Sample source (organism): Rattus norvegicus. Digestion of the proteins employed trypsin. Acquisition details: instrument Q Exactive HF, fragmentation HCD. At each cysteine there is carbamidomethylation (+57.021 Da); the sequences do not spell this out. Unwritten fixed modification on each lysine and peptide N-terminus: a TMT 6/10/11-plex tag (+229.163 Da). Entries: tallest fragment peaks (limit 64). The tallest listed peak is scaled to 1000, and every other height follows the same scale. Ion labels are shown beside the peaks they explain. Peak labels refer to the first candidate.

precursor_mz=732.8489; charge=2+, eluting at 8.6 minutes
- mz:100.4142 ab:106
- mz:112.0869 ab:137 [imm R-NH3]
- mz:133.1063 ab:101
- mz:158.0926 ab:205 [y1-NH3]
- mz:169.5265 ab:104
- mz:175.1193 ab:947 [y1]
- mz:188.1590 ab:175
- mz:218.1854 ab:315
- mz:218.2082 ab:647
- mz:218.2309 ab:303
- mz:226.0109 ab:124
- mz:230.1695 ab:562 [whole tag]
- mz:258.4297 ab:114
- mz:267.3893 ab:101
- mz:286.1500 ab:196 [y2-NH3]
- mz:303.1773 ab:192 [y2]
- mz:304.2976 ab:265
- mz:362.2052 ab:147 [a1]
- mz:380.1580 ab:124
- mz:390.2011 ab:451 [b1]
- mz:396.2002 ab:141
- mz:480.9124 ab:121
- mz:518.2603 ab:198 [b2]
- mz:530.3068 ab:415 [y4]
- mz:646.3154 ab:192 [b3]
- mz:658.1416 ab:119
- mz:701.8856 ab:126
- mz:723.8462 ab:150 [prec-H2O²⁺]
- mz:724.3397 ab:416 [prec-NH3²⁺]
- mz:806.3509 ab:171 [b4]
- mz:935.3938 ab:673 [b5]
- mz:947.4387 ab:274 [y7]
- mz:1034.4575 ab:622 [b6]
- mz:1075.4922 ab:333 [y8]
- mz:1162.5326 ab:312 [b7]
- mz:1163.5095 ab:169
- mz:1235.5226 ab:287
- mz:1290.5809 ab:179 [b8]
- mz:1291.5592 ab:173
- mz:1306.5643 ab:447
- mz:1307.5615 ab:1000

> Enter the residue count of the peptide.
A total of 9 residues.

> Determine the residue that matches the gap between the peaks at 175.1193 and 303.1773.
Gap of 128.0580 observed, consistent with residue mass 128.0586 for glutamine (Q).

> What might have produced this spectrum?
CQQCEVQQR (99%)

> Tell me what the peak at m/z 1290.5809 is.
You are looking at b8 at m/z 1290.5809, which corresponds to the first 8 residues (CQQCEVQQ), charge 1+.

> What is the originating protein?
Sarcolemmal membrane-associated protein (Slmap, P0C219), residues 669 to 677.

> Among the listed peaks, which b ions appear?
b1, b2, b3, b4, b5, b6, b7 and b8.